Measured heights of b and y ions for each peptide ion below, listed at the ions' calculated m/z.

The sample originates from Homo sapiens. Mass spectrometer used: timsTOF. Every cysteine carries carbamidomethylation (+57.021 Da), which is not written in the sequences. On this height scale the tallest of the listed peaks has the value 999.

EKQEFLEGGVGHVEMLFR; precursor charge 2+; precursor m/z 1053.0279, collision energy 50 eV
1) 1201.615;518 "y11"
2) 1144.593;578 "y10"
3) 1117.552;698 "b10"
4) 1087.572;433 "y9"
5) 988.503;999 "y8"
6) 931.482;686 "y7"
7) 904.441;903 "b7"
8) 794.423;927 "y6"
9) 775.398;638 "b6"
10) 695.354;518 "y5"
11) 515.246;541 "b4"
12) 386.203;590 "b3"
13) 258.145;686 "b2"

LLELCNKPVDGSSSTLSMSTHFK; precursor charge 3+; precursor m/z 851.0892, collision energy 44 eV
1) 1601.784;752 "b15"
2) 1163.046;814 "y21++"
3) 1098.525;703 "y20++"
4) 1067.592;999 "b9"
5) 1051.524;284 "y9"
6) 961.967;703 "y18++"
7) 950.476;395 "y8"
8) 837.392;456 "y7"
9) 619.320;407 "y5"
10) 475.742;740 "y8++"
11) 431.240;296 "y3"
12) 356.218;728 "b3"

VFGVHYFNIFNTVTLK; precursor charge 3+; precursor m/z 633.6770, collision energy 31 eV
1) 1359.731;446 "y11"
2) 1196.667;203 "y10"
3) 1077.552;472 "b9"
4) 1049.599;344 "y9"
5) 964.468;250 "b8"
6) 935.556;290 "y8"
7) 900.478;878 "y15++"
8) 850.425;425 "b7"
9) 826.943;486 "y14++"
10) 822.472;297 "y7"
11) 748.898;513 "y12++"
12) 703.356;999 "b6"
13) 675.404;338 "y6"
14) 561.361;243 "y5"
15) 540.293;628 "b5"
16) 460.313;533 "y4"
17) 403.234;425 "b4"
18) 361.245;648 "y3"
19) 260.197;486 "y2"

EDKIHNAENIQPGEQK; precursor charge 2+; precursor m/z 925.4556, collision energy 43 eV
1) 1292.623;341 "b11"
2) 1227.596;705 "y11"
3) 1164.564;470 "b10"
4) 1051.480;153 "b9"
5) 1042.516;705 "y9"
6) 937.437;705 "b8"
7) 737.358;153 "b6"
8) 686.347;611 "y6"
9) 558.288;999 "y5"

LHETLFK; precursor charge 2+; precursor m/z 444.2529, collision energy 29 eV
1) 774.414;749 "y6"
2) 637.356;999 "y5"
3) 594.325;379 "b5"
4) 508.313;629 "y4"
5) 481.241;715 "b4"
6) 380.193;577 "b3"
7) 294.181;844 "y2"
8) 251.150;370 "b2"

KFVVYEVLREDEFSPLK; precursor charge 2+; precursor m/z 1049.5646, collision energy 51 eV
1) 865.482;733 "b7"
2) 637.371;749 "b5"
3) 591.350;949 "y5"
4) 474.307;982 "b4"
5) 444.282;849 "y4"
6) 357.250;999 "y3"

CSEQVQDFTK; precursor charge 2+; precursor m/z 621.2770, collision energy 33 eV
1) 1081.516;977 "y9"
2) 994.484;651 "y8"
3) 865.441;437 "y7"
4) 847.325;599 "b7"
5) 737.383;814 "y6"
6) 732.298;577 "b6"
7) 638.314;999 "y5"
8) 510.256;555 "y4"
9) 505.171;577 "b4"
10) 395.229;215 "y3"
11) 377.113;429 "b3"
12) 248.070;67 "b2"

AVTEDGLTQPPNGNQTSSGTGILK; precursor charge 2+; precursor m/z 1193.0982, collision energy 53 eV
1) 1162.606;802 "y12"
2) 991.542;127 "y10"
3) 915.442;929 "b9"
4) 863.483;999 "y9"
5) 787.383;141 "b8"
6) 762.436;591 "y8"
7) 686.336;788 "b7"

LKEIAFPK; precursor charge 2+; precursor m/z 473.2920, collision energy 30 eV
1) 832.493;211 "y7"
2) 704.398;474 "y6"
3) 575.355;999 "y5"
4) 462.271;241 "y4"
5) 391.234;112 "y3"
6) 244.166;487 "y2"

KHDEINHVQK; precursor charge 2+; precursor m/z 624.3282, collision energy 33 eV
1) 1101.544;387 "b9"
2) 982.495;194 "y8"
3) 973.485;318 "b8"
4) 874.417;403 "b7"
5) 867.468;666 "y7"
6) 738.426;318 "y6"
7) 625.342;999 "y5"
8) 623.315;891 "b5"
9) 511.299;581 "y4"

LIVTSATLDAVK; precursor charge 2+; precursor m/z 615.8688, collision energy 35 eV
1) 1117.646;347 "y11"
2) 1004.562;567 "y10"
3) 905.494;804 "y9"
4) 804.446;999 "y8"
5) 717.414;161 "y7"
6) 646.377;339 "y6"
7) 545.329;262 "y5"
8) 514.324;643 "b5"
9) 432.245;652 "y4"
10) 326.244;719 "b3"
11) 227.175;660 "b2"

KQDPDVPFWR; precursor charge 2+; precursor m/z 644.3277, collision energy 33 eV
1) 1159.553;131 "y9"
2) 1031.495;410 "y8"
3) 916.468;999 "y7"
4) 819.415;167 "y6"
5) 780.389;239 "b7"
6) 704.388;498 "y5"
7) 683.336;191 "b6"
8) 605.319;338 "y4"
9) 584.267;195 "b5"
10) 508.267;247 "y3"
11) 372.188;430 "b3"